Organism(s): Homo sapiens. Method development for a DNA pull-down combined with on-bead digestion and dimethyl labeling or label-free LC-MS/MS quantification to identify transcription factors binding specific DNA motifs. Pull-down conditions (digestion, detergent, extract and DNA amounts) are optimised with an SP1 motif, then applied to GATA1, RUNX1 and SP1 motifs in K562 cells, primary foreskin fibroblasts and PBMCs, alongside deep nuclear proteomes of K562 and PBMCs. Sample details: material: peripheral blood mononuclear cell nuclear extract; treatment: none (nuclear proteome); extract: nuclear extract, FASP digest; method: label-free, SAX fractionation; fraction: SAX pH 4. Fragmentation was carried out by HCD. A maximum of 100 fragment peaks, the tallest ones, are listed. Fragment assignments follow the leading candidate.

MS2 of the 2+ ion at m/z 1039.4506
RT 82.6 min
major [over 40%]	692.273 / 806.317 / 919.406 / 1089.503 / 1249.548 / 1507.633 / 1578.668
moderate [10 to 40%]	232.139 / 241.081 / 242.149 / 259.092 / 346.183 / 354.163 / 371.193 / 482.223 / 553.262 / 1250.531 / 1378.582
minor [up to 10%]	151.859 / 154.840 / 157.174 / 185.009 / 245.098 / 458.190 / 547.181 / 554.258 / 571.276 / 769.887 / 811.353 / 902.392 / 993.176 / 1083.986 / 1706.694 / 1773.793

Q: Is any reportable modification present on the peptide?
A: Yes, list carbamidomethylation on C8 and carbamidomethylation on C14.

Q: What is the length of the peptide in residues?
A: The peptide is 18 residues long.

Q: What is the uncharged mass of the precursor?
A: 2076.887 Da, obtained as 2 × (m/z − 1.00728).

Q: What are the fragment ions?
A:
ion	m/z
y2	232.139
y3	346.183
y6	692.273
y7	806.317
y8	919.406
y10	1089.503
y11	1249.548
y12	1378.582
y13	1507.633
y14	1578.668
y15	1706.694
b2	259.092
b5	571.276
y4-NH3	458.190
y8-NH3	902.392
b2-H2O	241.081
b3-H2O	354.163
b4-H2O	482.223
b5-H2O	553.262
b7-H2O	811.353
internal-LQ	242.149
internal-ELQ	371.193

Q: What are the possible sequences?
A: EELQAEEC[Carbamidomethyl]GILNGC[Carbamidomethyl]ENGR
Assignment confidence: 0.99

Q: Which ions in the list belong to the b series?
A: b2 and b5.

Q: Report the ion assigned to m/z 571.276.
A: m/z 571.276: b5, the first 5 residues (EELQA), charge 1+.